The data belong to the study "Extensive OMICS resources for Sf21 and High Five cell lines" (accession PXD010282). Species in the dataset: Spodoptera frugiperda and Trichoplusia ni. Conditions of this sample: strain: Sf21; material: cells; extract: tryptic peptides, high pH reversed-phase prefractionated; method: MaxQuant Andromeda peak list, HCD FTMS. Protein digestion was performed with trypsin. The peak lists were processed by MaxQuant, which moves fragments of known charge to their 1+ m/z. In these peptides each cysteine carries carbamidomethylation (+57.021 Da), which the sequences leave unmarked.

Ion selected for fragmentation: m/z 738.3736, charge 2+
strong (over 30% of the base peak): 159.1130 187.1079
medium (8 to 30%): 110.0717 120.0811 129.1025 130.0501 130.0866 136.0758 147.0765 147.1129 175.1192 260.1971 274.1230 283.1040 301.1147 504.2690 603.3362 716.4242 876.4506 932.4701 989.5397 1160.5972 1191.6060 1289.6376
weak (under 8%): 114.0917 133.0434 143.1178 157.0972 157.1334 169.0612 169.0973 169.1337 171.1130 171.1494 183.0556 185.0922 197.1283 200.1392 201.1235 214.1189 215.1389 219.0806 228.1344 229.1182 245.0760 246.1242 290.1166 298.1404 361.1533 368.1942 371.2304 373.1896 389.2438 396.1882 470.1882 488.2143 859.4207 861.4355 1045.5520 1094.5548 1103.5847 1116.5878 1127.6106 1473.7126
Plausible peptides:
* SVEGNICLVDELK (tentative)
* SVEGNICIVDELK (tentative)
I/L variants: identical fragment masses.
Labelled peaks, assuming the first:
ion	m/z
y1	147.1129
y2	260.1971
y3	389.2438
y4	504.2690
y5	603.3362
y6	716.4242
y7	876.4506
y8	989.5397
y9	1103.5847
y10	1160.5972
y11	1289.6376
b2	187.1079
y1-H2O	129.1025
y1-NH3	130.0866
y3-H2O	371.2304
y7-NH3	859.4207
b2-H2O	169.0973
b3-H2O	298.1404
b5-NH3	470.1882
a2	159.1130
internal NI-CO	200.1392
internal VE-CO	201.1235
internal NI	228.1344
internal VE	229.1182
internal DE	245.0760
internal IC	274.1230
internal EGN-H2O	283.1040
internal EGN	301.1147
internal CLV	373.1896
Imm-C(cam)	133.0434